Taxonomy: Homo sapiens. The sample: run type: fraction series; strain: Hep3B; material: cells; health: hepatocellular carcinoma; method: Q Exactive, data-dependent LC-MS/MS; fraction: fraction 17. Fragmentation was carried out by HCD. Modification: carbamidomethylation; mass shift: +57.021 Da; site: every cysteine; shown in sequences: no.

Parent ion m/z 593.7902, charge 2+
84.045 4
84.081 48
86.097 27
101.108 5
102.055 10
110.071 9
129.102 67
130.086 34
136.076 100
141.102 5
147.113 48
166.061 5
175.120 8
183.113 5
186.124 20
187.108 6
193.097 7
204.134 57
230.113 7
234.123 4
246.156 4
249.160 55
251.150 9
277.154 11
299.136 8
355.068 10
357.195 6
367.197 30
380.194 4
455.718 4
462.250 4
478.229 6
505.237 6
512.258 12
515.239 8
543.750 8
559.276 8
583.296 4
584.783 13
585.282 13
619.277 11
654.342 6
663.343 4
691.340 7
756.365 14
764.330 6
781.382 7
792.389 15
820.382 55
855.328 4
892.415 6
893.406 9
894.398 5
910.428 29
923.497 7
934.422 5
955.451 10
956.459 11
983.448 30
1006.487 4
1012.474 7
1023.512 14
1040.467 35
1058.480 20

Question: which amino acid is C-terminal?
The residue is lysine (K).

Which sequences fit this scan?
YLEREEYGK
Confidence in the match: 99%

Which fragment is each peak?
147.113	y1+
204.134	y2+
367.197	y3+
781.382	y6+
910.428	y7+
455.718	y7++
1023.512	y8+
512.258	y8++
277.154	b2+
691.340	b5+
820.382	b6+
983.448	b7+
1040.467	b8+
129.102	y1-H2O+
130.086	y1-NH3+
186.124	y2-H2O+
187.108	y2-NH3+
478.229	y4-H2O+
892.415	y7-H2O+
893.406	y7-NH3+
1006.487	y8-NH3+
249.160	a2+
663.343	a5+
792.389	a6+
955.451	a7+
1012.474	a8+
584.783	prec-H2O++
585.282	prec-NH3++
84.045	immonium E-H2O
84.081	immonium K-NH3
86.097	immonium L/I
101.108	immonium K
102.055	immonium E
136.076	immonium Y
956.459	a7+ iso1

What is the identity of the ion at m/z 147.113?
The ion at m/z 147.113 is y1+, corresponding to the last residue (K), charge 1+.

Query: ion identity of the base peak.
m/z 136.076 is labelled immonium Y, which refers to the immonium ion of tyrosine.